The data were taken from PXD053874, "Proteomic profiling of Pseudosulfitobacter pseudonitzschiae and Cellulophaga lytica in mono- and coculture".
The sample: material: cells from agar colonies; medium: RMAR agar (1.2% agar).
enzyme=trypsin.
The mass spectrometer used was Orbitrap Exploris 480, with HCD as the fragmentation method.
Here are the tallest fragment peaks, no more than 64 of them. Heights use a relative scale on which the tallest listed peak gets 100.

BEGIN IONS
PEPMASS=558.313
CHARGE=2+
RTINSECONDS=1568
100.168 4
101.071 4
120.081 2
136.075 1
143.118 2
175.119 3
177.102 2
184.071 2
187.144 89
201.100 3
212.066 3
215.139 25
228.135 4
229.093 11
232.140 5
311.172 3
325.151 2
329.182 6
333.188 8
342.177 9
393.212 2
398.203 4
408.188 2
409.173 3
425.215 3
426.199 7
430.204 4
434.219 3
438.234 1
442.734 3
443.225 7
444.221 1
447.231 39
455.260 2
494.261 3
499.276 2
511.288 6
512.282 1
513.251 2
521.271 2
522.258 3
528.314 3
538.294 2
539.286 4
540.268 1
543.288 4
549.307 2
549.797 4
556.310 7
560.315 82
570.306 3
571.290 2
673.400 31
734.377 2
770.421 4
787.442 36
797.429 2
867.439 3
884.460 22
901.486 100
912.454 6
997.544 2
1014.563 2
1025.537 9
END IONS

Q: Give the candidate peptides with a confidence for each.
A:
1. TLNNLLNTGR - very high

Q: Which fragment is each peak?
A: 175.119 [y1], 232.140 [y2], 333.188 [y3], 447.231 [y4], 560.315 [y5], 673.400 [y6], 787.442 [y7], 901.486 [y8], 1014.563 [y9], 215.139 [b2], 329.182 [b3], 443.225 [b4], 556.310 [b5], 430.204 [y4-NH3], 543.288 [y5-NH3], 770.421 [y7-NH3], 884.460 [y8-NH3], 442.734 [y8-NH3 2+], 997.544 [y9-NH3], 499.276 [y9-NH3 2+], 311.172 [b3-H2O], 425.215 [b4-H2O], 426.199 [b4-NH3], 538.294 [b5-H2O], 539.286 [b5-NH3], 187.144 [a2], 528.314 [a5], 549.307 [prec-H2O 2+], 549.797 [prec-NH3 2+], 201.100 [internal NN-CO], 228.135 [internal LN], 229.093 [internal NN], 342.177 [internal LNN], 455.260 [internal LNNL]

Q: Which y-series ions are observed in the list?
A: y1, y2, y3, y4, y5, y6, y7, y8 and y9.

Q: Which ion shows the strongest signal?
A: The ion at m/z 901.486 is y8, corresponding to the last 8 residues (NNLLNTGR), charge 1+.